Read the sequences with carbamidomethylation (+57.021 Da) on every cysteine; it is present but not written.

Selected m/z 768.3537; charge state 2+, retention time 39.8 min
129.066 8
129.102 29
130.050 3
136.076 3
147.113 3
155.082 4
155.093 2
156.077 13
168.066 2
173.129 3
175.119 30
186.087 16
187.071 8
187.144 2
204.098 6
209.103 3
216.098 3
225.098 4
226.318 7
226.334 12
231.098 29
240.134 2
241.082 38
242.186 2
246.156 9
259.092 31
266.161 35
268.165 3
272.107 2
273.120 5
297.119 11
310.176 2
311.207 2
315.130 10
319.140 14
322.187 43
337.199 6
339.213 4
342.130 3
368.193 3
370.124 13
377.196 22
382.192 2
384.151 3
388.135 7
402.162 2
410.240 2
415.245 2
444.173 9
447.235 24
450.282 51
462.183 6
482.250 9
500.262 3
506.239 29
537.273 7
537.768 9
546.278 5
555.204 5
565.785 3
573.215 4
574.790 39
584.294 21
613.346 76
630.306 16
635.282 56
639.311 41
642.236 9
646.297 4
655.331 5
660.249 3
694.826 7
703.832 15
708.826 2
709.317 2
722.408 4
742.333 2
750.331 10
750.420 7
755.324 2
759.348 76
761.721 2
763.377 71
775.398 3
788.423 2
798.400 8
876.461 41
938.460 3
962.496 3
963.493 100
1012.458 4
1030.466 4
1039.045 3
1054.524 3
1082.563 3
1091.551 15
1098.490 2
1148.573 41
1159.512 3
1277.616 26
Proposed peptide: EEEGQSLKEEMAR
Probability correct: 0.99
PTMs: none
Formula: C61H102N18O26S
Mass error: -0.3 ppm
Share of listed intensity explained: 65%
Organism: Rattus norvegicus
Measured neutral mass: 1534.693 Da
Specificity: one end was not made by the enzyme
Identified fragments:
175.119	y1 +R
246.156	y2 +A
377.196	y3 +M
506.239	y4 +E
635.282	y5 +E
763.377	y6 +K
382.192	y6^2
876.461	y7 +L
963.493	y8 +S
482.250	y8^2
1091.551	y9 +Q
546.278	y9^2
1148.573	y10 +G
574.790	y10^2
1277.616	y11 +E
639.311	y11^2
703.832	y12^2 +E
259.092	b2 +EE
388.135	b3 +E
573.215	b5 +GQ
660.249	b6 +S
1030.466	b9 +LKE
1159.512	b10 +E
537.273	y9-H2O^2
537.768	y9-NH3^2
565.785	y10-H2O^2
630.306	y11-H2O^2
694.826	y12-H2O^2
241.082	b2-H2O
370.124	b3-H2O
555.204	b5-H2O
642.236	b6-H2O
755.324	b7-H2O
1012.458	b9-H2O
231.098	a2
759.348	prec-H2O^2
186.087	internal GQ
187.071	internal EG
216.098	internal QS
242.186	internal LK
273.120	internal GQS
297.119	internal EGQ-H2O
315.130	internal EGQ
402.162	internal EGQS
444.173	internal EEGQ

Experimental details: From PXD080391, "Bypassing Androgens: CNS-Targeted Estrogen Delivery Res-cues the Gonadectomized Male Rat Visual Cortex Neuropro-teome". The sample was taken from Rattus norvegicus. The protein sample was treated with trypsin for digestion. Tandem mass spectra were obtained on Orbitrap Exploris 480.